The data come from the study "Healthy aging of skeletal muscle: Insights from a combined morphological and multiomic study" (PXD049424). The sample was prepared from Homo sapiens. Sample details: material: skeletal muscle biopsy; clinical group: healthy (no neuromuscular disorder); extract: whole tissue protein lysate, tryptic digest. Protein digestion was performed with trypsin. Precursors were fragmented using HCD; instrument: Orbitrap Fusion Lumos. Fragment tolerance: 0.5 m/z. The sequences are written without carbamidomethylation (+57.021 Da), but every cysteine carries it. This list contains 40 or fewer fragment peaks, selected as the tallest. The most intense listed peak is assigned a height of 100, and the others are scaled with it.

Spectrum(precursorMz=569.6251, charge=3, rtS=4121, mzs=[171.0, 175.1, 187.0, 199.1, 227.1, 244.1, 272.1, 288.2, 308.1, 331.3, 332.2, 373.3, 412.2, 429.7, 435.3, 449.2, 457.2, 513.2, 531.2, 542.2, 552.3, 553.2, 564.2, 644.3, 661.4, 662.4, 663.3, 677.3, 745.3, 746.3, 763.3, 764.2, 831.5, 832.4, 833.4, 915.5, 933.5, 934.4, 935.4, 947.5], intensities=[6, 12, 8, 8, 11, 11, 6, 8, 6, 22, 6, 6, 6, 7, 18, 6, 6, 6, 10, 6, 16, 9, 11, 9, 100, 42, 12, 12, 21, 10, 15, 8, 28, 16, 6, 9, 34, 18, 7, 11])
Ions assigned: y1 at 175.1; y2 at 288.2; y5^2 at 331.3; b3-H2O at 412.2; b7-H2O^2 at 429.7; y3 at 435.3; b4-H2O at 513.2; b4 at 531.2; y4 at 564.2; y5-NH3 or b5-H2O at 644.3; y5 at 661.4; y5 M+1 at 662.4; b6-H2O at 745.3; b6-H2O M+1 at 746.3; b6 at 763.3; b6 M+1 at 764.2; y7 at 831.5; y7 M+1 at 832.4; b8 at 933.5; b8 M+1 at 934.4
Interpretation: HEYTMTLGLPEFIR
Conf.: 99%
Mods: none
Theoretical neutral mass: 1705.8498 Da
Error: +2.2 ppm
Explained intensity: 70%
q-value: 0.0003
Source protein: Nebulin-related-anchoring protein (NRAP, Q86VF7)
Location: 1246-1259
Measured neutral mass: 1705.853 Da